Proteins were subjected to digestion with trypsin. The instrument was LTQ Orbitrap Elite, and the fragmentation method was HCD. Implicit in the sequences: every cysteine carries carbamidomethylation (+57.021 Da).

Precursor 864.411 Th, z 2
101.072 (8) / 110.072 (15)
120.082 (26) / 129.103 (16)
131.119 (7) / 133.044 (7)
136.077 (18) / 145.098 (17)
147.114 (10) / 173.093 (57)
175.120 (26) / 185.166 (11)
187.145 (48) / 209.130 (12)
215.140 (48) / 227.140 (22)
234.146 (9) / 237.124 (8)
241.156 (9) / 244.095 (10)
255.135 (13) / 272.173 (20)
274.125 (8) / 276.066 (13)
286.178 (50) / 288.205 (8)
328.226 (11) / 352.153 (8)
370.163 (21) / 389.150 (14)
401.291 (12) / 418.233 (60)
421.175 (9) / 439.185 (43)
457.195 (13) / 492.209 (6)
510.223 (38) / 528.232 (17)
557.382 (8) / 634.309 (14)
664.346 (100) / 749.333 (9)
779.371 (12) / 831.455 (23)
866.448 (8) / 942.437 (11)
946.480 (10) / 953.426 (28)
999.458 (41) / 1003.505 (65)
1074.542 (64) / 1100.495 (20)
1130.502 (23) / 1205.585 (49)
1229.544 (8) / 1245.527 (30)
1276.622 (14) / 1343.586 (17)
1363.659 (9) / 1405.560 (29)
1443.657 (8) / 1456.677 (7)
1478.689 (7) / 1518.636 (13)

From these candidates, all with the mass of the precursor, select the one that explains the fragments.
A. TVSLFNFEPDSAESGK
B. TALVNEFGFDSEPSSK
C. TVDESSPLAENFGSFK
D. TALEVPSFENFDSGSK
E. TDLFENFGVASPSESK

B, namely TALVNEFGFDSEPSSK.

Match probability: 0.99
Interpreted peaks: 120.082 is Imm-F, 129.103 is y1-H2O, 145.098 is a2, 147.114 is y1, 173.093 is b2, 234.146 is y2, 286.178 is b3, 418.233 is y4, 634.309 is y6, 749.333 is y7, 953.426 is y9, 1100.495 is y10, 1229.544 is y11, 1343.586 is y12